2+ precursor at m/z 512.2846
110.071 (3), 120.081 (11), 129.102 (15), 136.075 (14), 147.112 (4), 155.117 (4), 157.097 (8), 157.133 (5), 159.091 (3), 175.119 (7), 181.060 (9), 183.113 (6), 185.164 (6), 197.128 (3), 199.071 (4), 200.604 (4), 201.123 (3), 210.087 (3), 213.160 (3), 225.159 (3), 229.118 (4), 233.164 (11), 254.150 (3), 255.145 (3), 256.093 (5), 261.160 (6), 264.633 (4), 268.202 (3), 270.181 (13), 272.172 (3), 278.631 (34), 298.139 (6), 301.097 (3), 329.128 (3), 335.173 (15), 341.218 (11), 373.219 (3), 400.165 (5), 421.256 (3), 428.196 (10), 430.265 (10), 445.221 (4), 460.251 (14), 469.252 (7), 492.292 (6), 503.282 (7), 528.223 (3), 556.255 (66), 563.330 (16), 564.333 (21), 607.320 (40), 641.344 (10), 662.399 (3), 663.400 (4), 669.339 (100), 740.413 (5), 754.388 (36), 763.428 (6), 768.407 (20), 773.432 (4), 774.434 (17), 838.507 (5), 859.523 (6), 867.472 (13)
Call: GVLFFSTPR
Chance of being right: 99%
Modified residues: none
Calculated mass: 1022.5549 Da
Mass error: -0.3 ppm
Share of listed intensity explained: 25%
Protein match: Anaphase-promoting complex subunit 2 (ANAPC2, Q9UJX6)
Position in protein: 159-167
Protein's organism: Homo sapiens
Order not shown by the fragments: G1-V2
Fragment matches: 120.081 -> F immonium, 129.102 -> a2, 157.097 -> b2, 175.119 -> y1, 255.145 -> y2-17, 270.181 -> b3, 272.172 -> y2, 373.219 -> y3, 460.251 -> y4, 503.282 -> precursor-18^2, 607.320 -> y5, 754.388 -> y6, 867.472 -> y7

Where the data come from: The sample derives from Homo sapiens. The sample: strain: U2OS; material: cells; genotype: overexpression of TMEM55B-GFP; extract: GFP immunoprecipitation, gel bands. Protein cleavage by trypsin. Spectra were recorded on Orbitrap Fusion Lumos using HCD fragmentation.